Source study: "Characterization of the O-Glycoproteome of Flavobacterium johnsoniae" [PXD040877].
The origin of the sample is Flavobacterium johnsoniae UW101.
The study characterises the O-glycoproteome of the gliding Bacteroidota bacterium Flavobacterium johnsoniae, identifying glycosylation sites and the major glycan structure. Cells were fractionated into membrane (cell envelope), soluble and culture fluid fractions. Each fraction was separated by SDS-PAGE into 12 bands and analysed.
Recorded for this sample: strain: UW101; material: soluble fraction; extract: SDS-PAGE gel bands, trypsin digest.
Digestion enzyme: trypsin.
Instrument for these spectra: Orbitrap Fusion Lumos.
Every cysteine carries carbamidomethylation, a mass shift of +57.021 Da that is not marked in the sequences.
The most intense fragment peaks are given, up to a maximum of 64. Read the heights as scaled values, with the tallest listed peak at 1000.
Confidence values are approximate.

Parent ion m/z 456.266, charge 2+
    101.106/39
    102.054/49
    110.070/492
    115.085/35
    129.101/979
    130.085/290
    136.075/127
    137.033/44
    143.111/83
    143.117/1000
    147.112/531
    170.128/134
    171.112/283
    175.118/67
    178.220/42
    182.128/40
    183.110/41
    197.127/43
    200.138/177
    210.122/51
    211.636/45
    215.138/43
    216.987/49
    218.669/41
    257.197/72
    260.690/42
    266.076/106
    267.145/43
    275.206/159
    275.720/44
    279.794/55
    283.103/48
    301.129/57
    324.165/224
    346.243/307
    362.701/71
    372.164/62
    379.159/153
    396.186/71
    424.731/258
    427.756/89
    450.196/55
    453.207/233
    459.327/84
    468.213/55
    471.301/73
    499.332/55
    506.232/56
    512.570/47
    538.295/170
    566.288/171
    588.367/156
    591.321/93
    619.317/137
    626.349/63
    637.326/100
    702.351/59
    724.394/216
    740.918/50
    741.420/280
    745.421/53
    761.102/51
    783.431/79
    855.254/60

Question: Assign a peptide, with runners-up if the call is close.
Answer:
- GLH(ox)EIAKK (90%)

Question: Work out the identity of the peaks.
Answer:
* 147.112 = y1
* 275.206 = y2
* 346.243 = y3
* 459.327 = y4
* 588.367 = y5
* 741.420 = y6
* 427.756 = y7++
* 171.112 = b2
* 324.165 = b3
* 453.207 = b4
* 566.288 = b5
* 637.326 = b6
* 129.101 = y1-H2O
* 130.085 = y1-NH3
* 257.197 = y2-H2O
* 724.394 = y6-NH3
* 362.701 = y6-NH3++
* 619.317 = b6-H2O
* 143.117 = a2
* 538.295 = a5
* 200.138 = int. AK
* 267.145 = int. LH(ox)
* 283.103 = int. H(ox)E
* 396.186 = int. LH(ox)E
* 101.106 = imm. K
* 102.054 = imm. E
* 110.070 = imm. H

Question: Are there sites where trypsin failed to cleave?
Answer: The enzyme failed to cut after K7, giving a count of 1.

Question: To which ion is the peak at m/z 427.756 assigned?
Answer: Peak m/z 427.756 -> y7++: the last 7 residues (LHEIAKK), charge 2+.